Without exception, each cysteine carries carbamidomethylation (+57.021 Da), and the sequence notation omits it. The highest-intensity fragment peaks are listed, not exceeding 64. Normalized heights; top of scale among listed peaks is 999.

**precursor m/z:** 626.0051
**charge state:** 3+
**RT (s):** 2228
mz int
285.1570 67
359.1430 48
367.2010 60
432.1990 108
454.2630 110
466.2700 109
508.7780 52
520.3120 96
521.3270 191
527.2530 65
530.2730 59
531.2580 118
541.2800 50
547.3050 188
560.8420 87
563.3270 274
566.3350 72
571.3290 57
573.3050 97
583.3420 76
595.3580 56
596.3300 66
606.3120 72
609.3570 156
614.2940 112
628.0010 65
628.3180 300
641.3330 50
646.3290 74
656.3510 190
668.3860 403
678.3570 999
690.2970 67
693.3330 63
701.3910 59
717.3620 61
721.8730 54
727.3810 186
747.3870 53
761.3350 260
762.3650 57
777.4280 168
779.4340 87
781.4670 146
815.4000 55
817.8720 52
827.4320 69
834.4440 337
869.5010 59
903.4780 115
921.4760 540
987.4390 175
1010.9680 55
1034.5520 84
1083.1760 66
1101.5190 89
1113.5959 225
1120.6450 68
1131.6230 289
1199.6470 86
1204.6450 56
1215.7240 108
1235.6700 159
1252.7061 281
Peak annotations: y5 (678.3570), y8 (921.4760), y7 (834.4440), y10 (1131.6230), y4 (563.3270), y10-H2O (1113.5959), b6-H2O (656.3510), b7-H2O (727.3810), y6 (777.4280), y8-H2O (903.4780), PLSGV internal (454.2630), y9 (1034.5520), y9-H2O++ (508.7780)
Best match: VTLTCVAPLSGVDFQLR
Conf.: highly likely, 90%
Next best: none found
Elemental formula: C83H138N22O25S; Calculated mass: 1874.9924 Da; Precursor error: +0.6 ppm; Intensity explained: 41%; Bond coverage: 7 of 16; Precursor neutral mass: 1874.993 Da

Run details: Sampled organism(s): Homo sapiens. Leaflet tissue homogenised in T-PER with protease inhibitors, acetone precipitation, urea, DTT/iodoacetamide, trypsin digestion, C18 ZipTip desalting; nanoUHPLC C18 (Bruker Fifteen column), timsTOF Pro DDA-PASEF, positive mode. Proteins were subjected to digestion with trypsin.